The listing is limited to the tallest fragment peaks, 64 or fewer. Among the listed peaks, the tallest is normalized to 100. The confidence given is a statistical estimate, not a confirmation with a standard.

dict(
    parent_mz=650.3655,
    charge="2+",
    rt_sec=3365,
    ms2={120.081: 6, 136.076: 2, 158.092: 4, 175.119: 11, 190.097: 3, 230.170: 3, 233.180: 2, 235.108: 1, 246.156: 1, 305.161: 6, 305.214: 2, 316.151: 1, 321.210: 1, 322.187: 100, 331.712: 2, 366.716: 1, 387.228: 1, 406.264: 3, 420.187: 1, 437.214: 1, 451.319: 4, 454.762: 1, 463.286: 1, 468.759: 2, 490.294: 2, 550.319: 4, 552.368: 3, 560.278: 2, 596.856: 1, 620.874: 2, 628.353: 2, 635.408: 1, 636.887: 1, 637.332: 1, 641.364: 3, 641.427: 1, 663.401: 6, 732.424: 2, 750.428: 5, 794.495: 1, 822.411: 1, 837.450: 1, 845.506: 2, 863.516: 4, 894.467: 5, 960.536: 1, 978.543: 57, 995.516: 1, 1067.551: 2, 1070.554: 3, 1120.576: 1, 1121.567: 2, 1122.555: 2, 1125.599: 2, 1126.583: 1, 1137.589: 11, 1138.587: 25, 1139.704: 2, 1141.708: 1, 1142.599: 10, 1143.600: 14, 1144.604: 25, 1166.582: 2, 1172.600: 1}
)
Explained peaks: y(1) (175.119) | y(2) (322.187) | y(3) (437.214) | y(5) (637.332) | y(7) (837.450) | y(8) (894.467) | b(1) (406.264) | b(2) (463.286) | b(3) (550.319) | b(4) (663.401) | b(5) (750.428) | b(6) (863.516) | b(7) (978.543) | b(8) (1125.599) | y(1)-NH3 (158.092) | y(2)-NH3 (305.161) | y(3)-NH3 (420.187) | b(5)-H2O (732.424) | b(6)-H2O (845.506) | b(7)-H2O (960.536) | a(4) (635.408) | p-H2O++ (641.364) | int(SLD) (316.151) | imm. F (120.081) | tag ion (305.214)
Best candidate: [TMTpro]-TGSISLDFR - 99%
Modified residues: a TMTpro tag on the N-terminus
Formula: C51[13C]7H95N13[15N]2O18
Calculated monoisotopic mass: 1298.7155 Da
Precursor error: +0.7 ppm
Matched intensity: 61%
Cleavages seen: 8 of 8
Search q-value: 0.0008
Measured neutral mass: 1298.716 Da
Stretches of unproven order: none

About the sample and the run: Organism: Mus musculus. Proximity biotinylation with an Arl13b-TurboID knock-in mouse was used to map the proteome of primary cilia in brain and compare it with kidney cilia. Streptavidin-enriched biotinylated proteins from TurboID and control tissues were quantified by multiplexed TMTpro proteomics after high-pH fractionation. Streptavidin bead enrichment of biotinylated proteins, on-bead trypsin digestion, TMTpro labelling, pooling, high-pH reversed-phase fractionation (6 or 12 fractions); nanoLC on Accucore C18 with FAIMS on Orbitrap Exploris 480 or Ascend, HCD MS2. Recorded for this sample: extract: streptavidin-enriched biotinylated proteins; fraction: fraction 9. The digestion used trypsin. The peptide ions were fragmented by HCD.